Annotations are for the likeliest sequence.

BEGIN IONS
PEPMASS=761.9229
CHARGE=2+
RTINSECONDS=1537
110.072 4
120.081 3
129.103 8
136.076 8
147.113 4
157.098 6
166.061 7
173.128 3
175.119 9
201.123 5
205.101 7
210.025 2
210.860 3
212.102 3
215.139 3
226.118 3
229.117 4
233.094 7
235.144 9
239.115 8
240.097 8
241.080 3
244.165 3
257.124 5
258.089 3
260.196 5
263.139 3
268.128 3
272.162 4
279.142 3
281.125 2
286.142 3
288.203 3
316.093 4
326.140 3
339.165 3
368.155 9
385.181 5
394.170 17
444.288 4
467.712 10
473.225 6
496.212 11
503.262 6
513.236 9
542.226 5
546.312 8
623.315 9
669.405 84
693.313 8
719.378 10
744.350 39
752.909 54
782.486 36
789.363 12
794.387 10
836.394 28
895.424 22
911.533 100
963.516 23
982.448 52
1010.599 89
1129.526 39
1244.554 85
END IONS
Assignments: 175.12 y(1) +R; 444.29 y(4) +GIV; 669.41 y(6) +PQ; 782.49 y(7) +L; 911.53 y(8) +E; 1010.60 y(9) +V; 257.12 b(2) +QQ; 385.18 b(3) +Q; 513.24 b(4) +Q; 239.12 b(2)-18; 240.10 b(2)-17; 368.16 b(3)-17; 496.21 b(4)-17; 752.91 precursor-18(2+); 201.12 int(VE-28); 226.12 int(PQ); 229.12 int(VE)
Rank 1: QQQQVELPQGIVR
Estimated confidence: 0.99
Molecular formula: C65H111N21O21
Calculated mass: 1521.8263 Da
Precursor mass error: +3.2 ppm
Bond coverage: 8 of 12
Source protein: 4-hydroxy-3-methylbut-2-en-1-yl diphosphate synthase (ferredoxin), chloroplastic (PPAR00522_LOCUS323, A0A7S0ULX5)
Residues: 470-482
Precursor neutral mass: 1521.831 Da
Residues whose order the peaks leave open: P8-Q9, G10-V12

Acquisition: Sample from Polytomella sp. SAG 198.80. The sample: strain: SAG 198.80; material: cells; medium: HBP medium with butyrate (1 gC/L); time: exponential growth phase. For digestion, trypsin was used. The mass spectrometer was Q Exactive HF.